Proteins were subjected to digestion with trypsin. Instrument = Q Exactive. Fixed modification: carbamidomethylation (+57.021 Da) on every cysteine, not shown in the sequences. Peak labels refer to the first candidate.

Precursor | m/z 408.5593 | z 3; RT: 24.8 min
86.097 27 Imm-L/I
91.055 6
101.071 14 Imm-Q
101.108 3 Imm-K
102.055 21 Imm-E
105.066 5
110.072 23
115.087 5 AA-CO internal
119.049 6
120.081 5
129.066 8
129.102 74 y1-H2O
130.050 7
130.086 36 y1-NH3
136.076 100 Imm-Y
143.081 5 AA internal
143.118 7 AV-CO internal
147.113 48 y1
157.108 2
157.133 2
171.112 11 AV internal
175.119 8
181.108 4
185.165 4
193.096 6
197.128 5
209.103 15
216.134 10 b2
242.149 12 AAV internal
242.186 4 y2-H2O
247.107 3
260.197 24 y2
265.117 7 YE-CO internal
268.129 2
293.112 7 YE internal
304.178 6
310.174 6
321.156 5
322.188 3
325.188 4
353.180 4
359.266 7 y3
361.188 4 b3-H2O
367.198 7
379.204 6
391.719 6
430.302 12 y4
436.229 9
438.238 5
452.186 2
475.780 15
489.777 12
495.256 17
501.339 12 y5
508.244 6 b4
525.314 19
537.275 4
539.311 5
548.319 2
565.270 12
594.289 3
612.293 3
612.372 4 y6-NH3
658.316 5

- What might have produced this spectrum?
  * SKYESQAAVLK (99%)
Probably mixed in: HAIGGEYGAGYK, 3+, precursor 408.20. Ions: b2 209.10, y2 310.17, b3 322.19, y3 367.20, b5 436.23, y4 438.24, y5 495.26, b6 565.27, y6 658.32